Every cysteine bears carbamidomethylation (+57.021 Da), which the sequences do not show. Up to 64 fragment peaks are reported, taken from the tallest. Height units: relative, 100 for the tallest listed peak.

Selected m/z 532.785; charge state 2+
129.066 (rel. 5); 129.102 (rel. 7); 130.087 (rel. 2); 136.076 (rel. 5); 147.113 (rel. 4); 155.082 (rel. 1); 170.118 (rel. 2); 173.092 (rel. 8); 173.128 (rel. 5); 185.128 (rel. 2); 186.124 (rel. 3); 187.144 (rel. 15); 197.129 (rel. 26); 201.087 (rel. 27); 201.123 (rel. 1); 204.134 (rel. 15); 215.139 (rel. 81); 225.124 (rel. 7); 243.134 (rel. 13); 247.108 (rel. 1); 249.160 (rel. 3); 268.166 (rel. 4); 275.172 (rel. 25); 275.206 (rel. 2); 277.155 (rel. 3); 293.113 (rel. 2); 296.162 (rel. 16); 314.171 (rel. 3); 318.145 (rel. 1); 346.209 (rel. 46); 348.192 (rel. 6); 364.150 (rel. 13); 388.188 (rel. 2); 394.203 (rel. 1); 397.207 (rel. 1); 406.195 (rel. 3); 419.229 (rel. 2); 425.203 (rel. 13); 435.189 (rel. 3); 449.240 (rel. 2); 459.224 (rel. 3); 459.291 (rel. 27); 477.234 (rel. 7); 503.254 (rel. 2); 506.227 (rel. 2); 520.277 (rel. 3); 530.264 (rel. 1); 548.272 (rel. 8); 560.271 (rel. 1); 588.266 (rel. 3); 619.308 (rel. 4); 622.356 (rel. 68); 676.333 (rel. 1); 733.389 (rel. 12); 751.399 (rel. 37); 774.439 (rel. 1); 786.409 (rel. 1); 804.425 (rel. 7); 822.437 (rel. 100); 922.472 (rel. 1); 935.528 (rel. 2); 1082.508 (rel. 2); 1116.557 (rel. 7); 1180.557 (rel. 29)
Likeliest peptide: EIAEYIAAGK
Confidence in the match: firm, 99%
PTMs: none; Chemical formula: C48H77N11O16; Calculated monoisotopic mass: 1063.5550 Da; Cleavages seen: 9 of 9; Order not fixed by the main ion series: none
Annotation: 129.07 [AG internal] | 129.10 [y1-H2O] | 130.09 [y1-NH3] | 136.08 [immonium Y] | 147.11 [y1] | 173.09 [AE-CO internal] | 185.13 [IA internal] | 186.12 [y2-H2O] | 201.09 [AE internal] | 204.13 [y2] | 215.14 [a2] | 225.12 [b2-H2O] | 243.13 [b2] | 249.16 [YI-CO internal] | 275.17 [y3] | 277.16 [YI internal] | 293.11 [EY internal] | 296.16 [b3-H2O] | 314.17 [b3] | 346.21 [y4] | 348.19 [YIA internal] | 364.15 [AEY internal] | 388.19 [EYI-H2O internal] | 406.20 [EYI internal] | 419.23 [YIAA internal] | 425.20 [b4-H2O] | 459.29 [y5] | 477.23 [IAEY internal] | 588.27 [b5-H2O] | 622.36 [y6] | 733.39 [y7-H2O] | 751.40 [y7] | 804.43 [y8-H2O] | 822.44 [y8] | 935.53 [y9]

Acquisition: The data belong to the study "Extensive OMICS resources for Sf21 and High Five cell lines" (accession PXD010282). Species listed for the study: Spodoptera frugiperda and Trichoplusia ni. The sample: strain: High Five; material: cells; extract: tryptic peptides, high pH reversed-phase prefractionated; method: MaxQuant Andromeda peak list, HCD FTMS. The proteins were cleaved with trypsin. Fragments with a clear isotope pattern were recalculated as singly charged ions.